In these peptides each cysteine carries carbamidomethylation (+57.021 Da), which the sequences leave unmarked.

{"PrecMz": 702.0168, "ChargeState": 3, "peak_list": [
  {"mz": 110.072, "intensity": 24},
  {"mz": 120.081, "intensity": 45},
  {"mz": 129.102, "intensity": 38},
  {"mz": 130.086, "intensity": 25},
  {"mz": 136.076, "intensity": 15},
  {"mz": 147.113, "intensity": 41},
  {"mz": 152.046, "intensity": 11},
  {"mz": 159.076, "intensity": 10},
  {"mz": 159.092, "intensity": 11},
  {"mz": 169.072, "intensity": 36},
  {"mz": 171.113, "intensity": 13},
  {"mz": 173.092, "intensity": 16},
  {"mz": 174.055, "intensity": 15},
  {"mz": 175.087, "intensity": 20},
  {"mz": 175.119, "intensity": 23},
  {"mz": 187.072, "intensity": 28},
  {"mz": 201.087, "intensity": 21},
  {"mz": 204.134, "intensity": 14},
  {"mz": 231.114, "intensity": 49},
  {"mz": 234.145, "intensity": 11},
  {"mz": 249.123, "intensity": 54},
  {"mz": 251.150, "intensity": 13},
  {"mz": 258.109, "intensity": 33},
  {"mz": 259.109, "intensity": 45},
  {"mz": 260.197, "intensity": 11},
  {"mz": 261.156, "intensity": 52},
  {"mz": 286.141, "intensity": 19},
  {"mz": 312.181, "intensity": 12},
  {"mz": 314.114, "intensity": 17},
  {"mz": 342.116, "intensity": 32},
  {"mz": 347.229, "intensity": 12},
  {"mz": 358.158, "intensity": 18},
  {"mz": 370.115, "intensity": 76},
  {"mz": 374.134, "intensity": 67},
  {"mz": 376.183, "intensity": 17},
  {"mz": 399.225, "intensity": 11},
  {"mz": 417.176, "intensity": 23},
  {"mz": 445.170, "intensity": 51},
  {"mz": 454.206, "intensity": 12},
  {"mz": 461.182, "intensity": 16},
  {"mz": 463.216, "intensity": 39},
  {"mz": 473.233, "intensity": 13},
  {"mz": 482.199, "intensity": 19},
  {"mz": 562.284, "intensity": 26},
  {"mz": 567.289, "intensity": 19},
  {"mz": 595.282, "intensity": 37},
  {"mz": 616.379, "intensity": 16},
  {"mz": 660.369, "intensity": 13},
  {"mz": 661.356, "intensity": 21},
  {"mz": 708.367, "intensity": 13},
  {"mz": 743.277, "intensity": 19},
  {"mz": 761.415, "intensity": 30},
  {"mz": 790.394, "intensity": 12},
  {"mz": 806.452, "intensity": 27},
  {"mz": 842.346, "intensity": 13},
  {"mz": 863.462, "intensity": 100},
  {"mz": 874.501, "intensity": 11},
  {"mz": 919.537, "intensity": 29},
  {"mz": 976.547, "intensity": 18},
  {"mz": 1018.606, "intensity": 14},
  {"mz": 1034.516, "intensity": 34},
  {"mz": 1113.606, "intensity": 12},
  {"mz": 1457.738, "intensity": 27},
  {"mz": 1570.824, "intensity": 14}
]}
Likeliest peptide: EFDAAIGGTEHLPFSANSLK, probability 90%
Chemical formula: C94H142N24O31; Mass error: +0.6 ppm; Explained intensity: 38%; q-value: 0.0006; Neutral mass: 2103.029 Da; Stretches of unproven order: E1-A5, G7-E10, P13-N17
Assignments: [(863.462, "y8"), (374.134, "b3-H2O"), (249.123, "a2"), (445.170, "b4-H2O"), (120.081, "imm(F)"), (259.109, "b2-H2O"), (147.113, "y1"), (129.102, "y1-H2O"), (258.109, "internal DAA"), (1457.738, "y14"), (130.086, "y1-NH3"), (110.072, "imm(H)"), (976.547, "y9"), (1570.824, "y15"), (1113.606, "y10"), (347.229, "y3"), (260.197, "y2")]

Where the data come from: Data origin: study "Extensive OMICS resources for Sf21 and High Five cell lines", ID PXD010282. Species listed for the study: Spodoptera frugiperda and Trichoplusia ni. The sample: strain: Sf21; material: cells; extract: tryptic peptides, high pH reversed-phase prefractionated; method: MaxQuant Andromeda peak list, HCD FTMS. Digestion of the proteins employed trypsin. Fragment peaks have been charge-reduced to 1+ wherever their charge could be determined.